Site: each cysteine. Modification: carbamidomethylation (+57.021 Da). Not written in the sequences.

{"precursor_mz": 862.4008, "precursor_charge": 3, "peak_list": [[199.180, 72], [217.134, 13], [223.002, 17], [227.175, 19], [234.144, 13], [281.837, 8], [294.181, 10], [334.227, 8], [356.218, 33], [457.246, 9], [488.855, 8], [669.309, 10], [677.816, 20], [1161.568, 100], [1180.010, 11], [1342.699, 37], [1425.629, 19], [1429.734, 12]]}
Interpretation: LLEMMDEMYSPELADRVEQASK, probability 60%
Identified fragments: a2 (199.180) | y12 (1342.699) | b3 (356.218) | b2 (227.175) | y2 (234.144) | y13 (1429.734) | y20 2+ (1180.010)

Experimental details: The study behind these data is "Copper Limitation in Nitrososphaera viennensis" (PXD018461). Taxonomy: Nitrososphaera viennensis EN76. Conditions of this sample: strain: EN76; material: cells; treatment: copper limitation (TETA chelator); time: 13 days; extract: TRIzol protein extract. Protein cleavage by trypsin. Acquisition instrument: Q Exactive Plus. The software merged each recognised isotope cluster into one peak at charge 1.